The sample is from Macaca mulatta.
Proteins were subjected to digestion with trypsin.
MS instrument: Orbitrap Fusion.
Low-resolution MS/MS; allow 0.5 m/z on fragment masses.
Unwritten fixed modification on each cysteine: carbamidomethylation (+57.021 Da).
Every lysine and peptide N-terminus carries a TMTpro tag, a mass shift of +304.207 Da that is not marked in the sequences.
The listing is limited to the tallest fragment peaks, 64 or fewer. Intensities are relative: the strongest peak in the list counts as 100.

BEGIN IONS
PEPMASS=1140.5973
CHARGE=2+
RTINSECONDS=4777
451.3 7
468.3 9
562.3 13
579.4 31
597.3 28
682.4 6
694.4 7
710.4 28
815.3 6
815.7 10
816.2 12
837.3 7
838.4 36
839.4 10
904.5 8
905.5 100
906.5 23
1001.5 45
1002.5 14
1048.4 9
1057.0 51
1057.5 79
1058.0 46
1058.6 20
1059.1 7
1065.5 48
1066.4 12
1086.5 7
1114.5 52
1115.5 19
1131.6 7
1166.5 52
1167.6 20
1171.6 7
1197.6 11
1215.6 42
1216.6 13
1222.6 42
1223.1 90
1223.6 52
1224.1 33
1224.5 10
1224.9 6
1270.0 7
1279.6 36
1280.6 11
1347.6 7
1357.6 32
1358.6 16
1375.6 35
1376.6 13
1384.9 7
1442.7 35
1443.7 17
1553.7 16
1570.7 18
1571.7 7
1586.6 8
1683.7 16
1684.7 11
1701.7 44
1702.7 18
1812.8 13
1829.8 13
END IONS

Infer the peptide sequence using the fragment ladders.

With a charge of 2+, the precursor at m/z 1140.5973 amounts to 2279.180 Da as a neutral molecule.

y series, read from the C-terminus, starting from water plus a proton (19.018):
y1 451.3: +432.3 = K(+304.21)
y2 579.4: +128.1 = Q
y3 694.4: +115.0 = D
y5 905.5: +211.1 = a gap, perhaps N + P
y6 1065.5: +160.0 = C(+57.02)
y7 1166.5: +101.0 = T
y8 1279.6: +113.1 = L/I
y9 1442.7: +163.1 = Y
y10 1570.7: +128.0 = Q
y12 1812.8: +242.1 = a gap, perhaps E + L/I, or N + Q
Subtracting the last y ion from MH+: 467.4 = Y with the terminal +304.21

Take a proton (1.007) as the start and read the b series from the N-terminus:
b1 468.3: +467.3 = Y with the terminal +304.21
b2 597.3: +129.0 = E
b3 710.4: +113.1 = L/I
b4 838.4: +128.0 = Q
b5 1001.5: +163.1 = Y
b6 1114.5: +113.0 = L/I
b7 1215.6: +101.1 = T
b8 1375.6: +160.0 = C(+57.02)
b10 1586.6: +211.0 = a gap, perhaps N + P
b11 1701.7: +115.1 = D
b12 1829.8: +128.1 = Q
Subtract the last b ion from the whole peptide (MH+, less water): 432.4 = K(+304.21)

These singly charged ions give only part of the sequence: YELQYLTC[gap 211.0]DQK. I and L are not distinguished.

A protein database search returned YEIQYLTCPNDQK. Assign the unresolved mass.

211.0: PN, 211.096 by calculation
The peptide's calculated mass is 2279.175 Da.

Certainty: 0.99
Interpreted peaks:
m/z 451.3: y1
m/z 468.3: b1
m/z 562.3: y2-NH3
m/z 579.4: y2
m/z 597.3: b2
m/z 682.4: a3
m/z 694.4: y3
m/z 710.4: b3
m/z 838.4: b4
m/z 839.4: b4+i
m/z 905.5: y5
m/z 906.5: y5+i
m/z 1001.5: b5
m/z 1002.5: b5+i
m/z 1048.4: y6-NH3
m/z 1065.5: y6
m/z 1066.4: y6+i
m/z 1114.5: b6
m/z 1115.5: b6+i
m/z 1131.6: parent-H2O²⁺
m/z 1166.5: y7
m/z 1167.6: y7+i
m/z 1197.6: b7-H2O
m/z 1215.6: b7
m/z 1216.6: b7+i
m/z 1279.6: y8
m/z 1280.6: y8+i
m/z 1347.6: a8
m/z 1357.6: b8-H2O
m/z 1375.6: b8
m/z 1376.6: b8+i
m/z 1442.7: y9
m/z 1443.7: y9+i
m/z 1553.7: y10-NH3
m/z 1570.7: y10
m/z 1571.7: y10+i
m/z 1586.6: b10
m/z 1683.7: y11 or b11-H2O
m/z 1701.7: b11
m/z 1702.7: b11+i
m/z 1812.8: y12
m/z 1829.8: b12